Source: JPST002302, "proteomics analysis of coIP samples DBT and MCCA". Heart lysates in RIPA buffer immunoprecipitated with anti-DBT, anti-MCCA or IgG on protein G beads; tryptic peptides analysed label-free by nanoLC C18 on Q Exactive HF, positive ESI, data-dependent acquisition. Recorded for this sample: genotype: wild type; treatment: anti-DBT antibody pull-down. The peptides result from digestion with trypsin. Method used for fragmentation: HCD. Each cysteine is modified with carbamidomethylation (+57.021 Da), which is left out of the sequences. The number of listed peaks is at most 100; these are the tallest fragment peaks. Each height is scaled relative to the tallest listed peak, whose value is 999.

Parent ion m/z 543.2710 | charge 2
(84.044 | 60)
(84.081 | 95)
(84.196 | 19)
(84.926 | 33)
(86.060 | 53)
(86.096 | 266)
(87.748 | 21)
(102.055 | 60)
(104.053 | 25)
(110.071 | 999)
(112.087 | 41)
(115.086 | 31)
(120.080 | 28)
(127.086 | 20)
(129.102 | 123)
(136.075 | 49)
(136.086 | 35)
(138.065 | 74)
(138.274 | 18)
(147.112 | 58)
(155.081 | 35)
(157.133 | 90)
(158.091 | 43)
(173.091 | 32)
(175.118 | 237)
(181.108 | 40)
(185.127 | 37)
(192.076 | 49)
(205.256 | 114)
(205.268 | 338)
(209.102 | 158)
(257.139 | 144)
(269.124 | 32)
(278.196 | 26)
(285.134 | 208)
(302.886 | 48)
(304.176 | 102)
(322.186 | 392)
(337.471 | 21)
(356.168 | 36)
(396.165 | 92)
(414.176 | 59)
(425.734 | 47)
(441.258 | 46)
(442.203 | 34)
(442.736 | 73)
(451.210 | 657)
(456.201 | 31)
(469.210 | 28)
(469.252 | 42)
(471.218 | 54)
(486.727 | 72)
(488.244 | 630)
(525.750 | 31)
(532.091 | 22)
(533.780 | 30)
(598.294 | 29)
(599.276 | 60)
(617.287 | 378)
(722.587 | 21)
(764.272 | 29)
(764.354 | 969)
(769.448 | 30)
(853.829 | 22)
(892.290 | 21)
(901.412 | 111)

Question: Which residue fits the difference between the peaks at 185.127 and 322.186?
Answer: The residue mass of histidine (H) is 137.059, which matches the gap of 137.059.

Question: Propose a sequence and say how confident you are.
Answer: LAHFEPSQ(deam)R
ID confidence: probable, 95%

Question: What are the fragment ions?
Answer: Imm-H (110.071); y6 (764.354); y7(2+) (451.210); y4 (488.244); b3 (322.186); y5 (617.287); Imm-L/I (86.096); y1 (175.118); int. HF (285.134); int. AH (209.102); int. HF-CO (257.139); y7 (901.412); b3-H2O (304.176); int. HFE-H2O (396.165); a2 (157.133); y8(2+) (486.727); y5-H2O (599.276); Imm-E (102.055); Imm-E-H2O (84.044); int. HFE (414.176); y4-NH3 (471.218); a4 (441.258); y1-NH3 (158.091); b4 (469.252); Imm-R-NH3 (112.087); int. AH-CO (181.108); b2 (185.127); int. AHF (356.168); y7-H2O(2+) (442.203); b5 (598.294); Imm-F (120.080)

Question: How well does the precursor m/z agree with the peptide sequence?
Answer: With a calculated m/z of 543.2724, the error comes to -2.5 ppm.